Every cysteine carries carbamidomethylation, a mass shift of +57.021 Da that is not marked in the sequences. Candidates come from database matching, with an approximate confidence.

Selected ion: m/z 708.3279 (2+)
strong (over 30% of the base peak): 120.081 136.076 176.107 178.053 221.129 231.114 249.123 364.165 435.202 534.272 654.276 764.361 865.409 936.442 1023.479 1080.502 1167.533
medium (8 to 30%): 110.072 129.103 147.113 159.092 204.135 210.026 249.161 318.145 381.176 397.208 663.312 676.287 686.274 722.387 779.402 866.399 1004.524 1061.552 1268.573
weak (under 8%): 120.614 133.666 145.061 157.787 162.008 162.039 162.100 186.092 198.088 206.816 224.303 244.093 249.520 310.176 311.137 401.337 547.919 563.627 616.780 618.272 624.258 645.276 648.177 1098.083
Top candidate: FTSGSATTEVACGK
Confidence: almost certain
PTMs: only the fixed ones
Molecular formula: C58H94N16O23S
Monoisotopic mass: 1414.6398 Da
Precursor mass error: +1.0 ppm
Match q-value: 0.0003
Identified fragments: immonium F = 120.081 | y1-H2O = 129.103 | SG internal = 145.061 | y1 = 147.113 | y2 = 204.135 | a2 = 221.129 | b2-H2O = 231.114 | b2 = 249.123 | b3-H2O = 318.145 | y3 = 364.165 | y4 = 435.202 | y5 = 534.272 | y6 = 663.312 | y7 = 764.361 | y8 = 865.409 | y9 = 936.442 | y10 = 1023.479 | y11 = 1080.502 | y12 = 1167.533 | y13 = 1268.573

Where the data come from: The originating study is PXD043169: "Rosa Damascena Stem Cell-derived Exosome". The sample under study is from Rosa x damascena. The sample: material: stem cell-derived exosome; extract: SDS-PAGE in-gel tryptic digest. The sample was digested using trypsin. MS used: Q Exactive.